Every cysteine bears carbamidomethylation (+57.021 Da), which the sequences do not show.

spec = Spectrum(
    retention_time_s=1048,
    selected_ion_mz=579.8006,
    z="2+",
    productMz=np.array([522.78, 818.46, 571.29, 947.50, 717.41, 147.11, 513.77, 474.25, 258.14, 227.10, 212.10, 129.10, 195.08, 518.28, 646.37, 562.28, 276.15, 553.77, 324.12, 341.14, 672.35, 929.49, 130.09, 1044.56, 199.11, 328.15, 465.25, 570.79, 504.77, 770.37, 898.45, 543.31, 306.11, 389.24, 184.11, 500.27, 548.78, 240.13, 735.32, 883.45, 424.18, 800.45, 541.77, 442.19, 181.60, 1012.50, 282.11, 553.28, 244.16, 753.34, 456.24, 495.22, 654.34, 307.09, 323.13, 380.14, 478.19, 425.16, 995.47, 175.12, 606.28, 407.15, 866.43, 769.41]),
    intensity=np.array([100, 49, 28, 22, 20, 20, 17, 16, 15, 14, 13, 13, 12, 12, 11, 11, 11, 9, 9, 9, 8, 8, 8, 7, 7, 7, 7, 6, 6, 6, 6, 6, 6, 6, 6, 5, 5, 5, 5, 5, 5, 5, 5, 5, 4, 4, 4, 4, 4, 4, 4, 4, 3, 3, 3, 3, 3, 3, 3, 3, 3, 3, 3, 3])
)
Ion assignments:
mz,ion
129.10,y1-H2O
130.09,y1-NH3
147.11,y1
184.11,a2
195.08,b2-NH3
199.11,PE-CO internal
212.10,b2
227.10,PE internal
258.14,y2-H2O
276.15,y2
323.13,b3-H2O
324.12,b3-NH3
328.15,PET internal
341.14,b3
389.24,y3
424.18,b4-H2O
425.16,b4-NH3
442.19,b4
465.25,y8-H2O 2+
474.25,y8 2+
495.22,b5-H2O
500.27,y4-H2O
513.77,y9-H2O 2+
518.28,y4
522.78,y9 2+
570.79,precursor-H2O 2+
571.29,precursor-NH3 2+
646.37,y5
717.41,y6
753.34,b7-NH3
770.37,b7
800.45,y7-H2O
818.46,y7
883.45,b8
929.49,y8-H2O
947.50,y8
995.47,b9-NH3
1044.56,y9
First choice: NPETAKEIEK
Assignment confidence: confident
Modified residues: none | Intensity explained: 80% | Cleavages seen: 9 of 9 | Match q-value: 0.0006 | Measured neutral mass: 1157.587 Da | Peptide ends: one end was not made by the enzyme | Residues the ladder does not order: none

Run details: enzyme=trypsin. Instrument = Orbitrap Fusion Lumos; fragmentation = HCD.